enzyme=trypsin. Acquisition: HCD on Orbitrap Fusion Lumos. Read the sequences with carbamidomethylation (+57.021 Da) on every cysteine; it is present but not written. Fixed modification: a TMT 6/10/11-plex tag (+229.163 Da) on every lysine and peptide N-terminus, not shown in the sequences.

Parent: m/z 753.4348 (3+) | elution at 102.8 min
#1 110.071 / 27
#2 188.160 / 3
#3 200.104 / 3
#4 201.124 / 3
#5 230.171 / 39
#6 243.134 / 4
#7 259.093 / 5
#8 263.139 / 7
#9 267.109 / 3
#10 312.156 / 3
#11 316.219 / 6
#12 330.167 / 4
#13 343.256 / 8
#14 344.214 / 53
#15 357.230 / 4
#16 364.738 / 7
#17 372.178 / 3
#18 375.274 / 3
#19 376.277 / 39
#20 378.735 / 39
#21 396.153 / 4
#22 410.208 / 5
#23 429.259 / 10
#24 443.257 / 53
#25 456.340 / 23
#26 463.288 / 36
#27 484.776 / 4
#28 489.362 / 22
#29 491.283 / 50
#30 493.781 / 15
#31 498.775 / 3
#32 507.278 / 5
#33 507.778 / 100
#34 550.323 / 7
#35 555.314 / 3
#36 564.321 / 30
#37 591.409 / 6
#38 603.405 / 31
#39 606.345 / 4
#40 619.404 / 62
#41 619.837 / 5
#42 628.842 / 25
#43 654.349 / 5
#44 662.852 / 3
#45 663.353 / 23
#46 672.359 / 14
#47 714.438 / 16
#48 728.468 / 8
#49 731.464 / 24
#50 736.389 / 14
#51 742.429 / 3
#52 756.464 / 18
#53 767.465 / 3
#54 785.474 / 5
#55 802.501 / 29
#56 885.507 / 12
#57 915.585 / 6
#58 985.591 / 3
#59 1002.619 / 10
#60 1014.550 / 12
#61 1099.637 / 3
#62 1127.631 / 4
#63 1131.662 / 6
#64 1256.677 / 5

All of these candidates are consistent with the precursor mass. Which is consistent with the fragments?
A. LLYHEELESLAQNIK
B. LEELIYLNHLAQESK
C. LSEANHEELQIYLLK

Choose A, LLYHEELESLAQNIK.

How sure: very strong
Labelled peaks: 110.07: H immonium, 200.10: int AQ, 201.12: int SL, 230.17: cleaved tag, 243.13: int EL, 259.09: int EE, 267.11: int HE, 312.16: int LES-H2O, 330.17: int LES, 343.26: b1, 372.18: int EEL, 376.28: y1, 378.74: b4++, 396.15: int HEE, 443.26: b5++, 456.34: b2, 489.36: y2, 498.78: b6-H2O++, 507.78: b6++, 555.31: b7-H2O++, 564.32: b7++, 591.41: a3, 603.41: y3, 619.40: b3, 619.84: b8-H2O++, 628.84: b8++, 663.35: b9-H2O++, 672.36: b9++, 714.44: y4-NH3, 728.47: a4, 731.46: y4, 756.46: b4, 785.47: y5-NH3, 802.50: y5, 885.51: b5, 915.59: y6, 985.59: y7-NH3, 1002.62: y7, 1014.55: b6, 1099.64: a7, 1127.63: b7, 1131.66: y8, 1256.68: b8